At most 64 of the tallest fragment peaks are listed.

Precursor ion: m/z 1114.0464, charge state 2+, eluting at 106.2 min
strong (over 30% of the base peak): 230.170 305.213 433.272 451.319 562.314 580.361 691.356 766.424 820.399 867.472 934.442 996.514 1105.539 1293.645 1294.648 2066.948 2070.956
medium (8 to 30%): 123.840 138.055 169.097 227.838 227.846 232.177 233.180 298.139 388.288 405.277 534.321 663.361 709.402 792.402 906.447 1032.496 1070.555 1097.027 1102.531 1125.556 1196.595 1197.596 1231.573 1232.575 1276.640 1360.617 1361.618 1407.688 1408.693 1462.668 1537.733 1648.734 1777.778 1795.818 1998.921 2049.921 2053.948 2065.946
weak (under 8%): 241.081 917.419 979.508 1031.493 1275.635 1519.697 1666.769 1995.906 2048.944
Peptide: [TMTpro]-QEEENPAEETGEEK[TMTpro] [99%]
Modifications: a TMTpro tag on the N-terminus and a TMTpro tag on K14
Chemical formula: C80[13C]14H149N19[15N]4O38
Mass error: -0.1 ppm
Matched intensity: 69%
Cleavages seen: 13 of 13
Protein: Alpha-endosulfine (ENSA, O43768)
Position in protein: 5-18
Protein's organism: Homo sapiens
Matched peaks: 934.442 b5; 1294.648 y9 isotope; 1293.645 y9; 820.399 b4; 1105.539 prec-NH3^2; 451.319 y1; 433.272 b1; 867.472 y5; 562.314 b2; 691.356 b3; 305.213 intact tag; 766.424 y4; 996.514 y6; 580.361 y2; 1232.575 b8 isotope; 1231.573 b8; 1777.778 y13-NH3; 1125.556 y7; 405.277 a1; 792.402 a4; 906.447 a5; 1102.531 b7; 1648.734 y12-NH3; 663.361 a3; 1360.617 b9; 1407.688 y10; 534.321 a2; 1197.596 y8 isotope; 709.402 y3; 1276.640 y9-H2O isotope; 1032.496 b6 isotope; 1196.595 y8; 298.139 int PAE; 169.097 int PA; 1031.493 b6; 917.419 b5-NH3; 1275.635 y9-H2O; 1519.697 y11-NH3

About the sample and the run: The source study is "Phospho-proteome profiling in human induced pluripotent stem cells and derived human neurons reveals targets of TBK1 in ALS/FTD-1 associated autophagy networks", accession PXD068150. The sample analysed here came from Homo sapiens. Sample conditions: method: TMTpro 18-plex, Orbitrap HCD MS2. The sample was digested using trypsin. Fragmentation: HCD.